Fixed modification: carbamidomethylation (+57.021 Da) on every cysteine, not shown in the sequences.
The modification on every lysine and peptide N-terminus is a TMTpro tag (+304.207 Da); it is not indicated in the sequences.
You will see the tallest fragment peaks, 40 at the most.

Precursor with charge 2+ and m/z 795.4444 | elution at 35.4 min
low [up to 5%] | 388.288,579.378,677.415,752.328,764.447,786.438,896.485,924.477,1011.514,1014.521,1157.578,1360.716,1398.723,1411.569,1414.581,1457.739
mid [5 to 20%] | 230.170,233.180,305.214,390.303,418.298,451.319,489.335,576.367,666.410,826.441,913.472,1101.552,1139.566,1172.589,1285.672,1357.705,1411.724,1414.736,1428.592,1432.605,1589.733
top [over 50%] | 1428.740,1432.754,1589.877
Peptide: LASTSCSQK
Confidence: secure
Modified residues: only the fixed ones | Molecular formula: C54[13C]14H118N14[15N]4O22S | Monoisotopic mass: 1588.8740 Da | Mass error: +0.2 ppm | Explained intensity: 50% | Backbone bonds with an ion: 8 of 8 | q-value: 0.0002 | Source protein: Transforming, acidic coiled-coil containing protein 1 (Tacc1, A0ABK0LGK2) | Protein positions: 526-534
Fragment ions:
305.21: tag ion
390.30: a(1)
418.30: b(1)
451.32: y(1)
489.34: b(2)
576.37: b(3)
579.38: y(2)
666.41: y(3)
677.42: b(4)
764.45: b(5)
786.44: parent-H2O^2+
826.44: y(4)
896.49: a(6)
913.47: y(5)
924.48: b(6)
1011.51: b(7)
1014.52: y(6)
1101.55: y(7)
1139.57: b(8)
1172.59: y(8)
1589.88: parent

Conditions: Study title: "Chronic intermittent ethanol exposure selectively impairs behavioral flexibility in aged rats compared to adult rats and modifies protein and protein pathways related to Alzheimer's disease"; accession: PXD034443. The sample originates from Rattus norvegicus. Experimental condition: material: hippocampus; time: aged (70 weeks old at start); tmt mix: ethanol gavage and water gavage rats; fraction: 10. Cleaved with trypsin. Acquired on Q Exactive HF.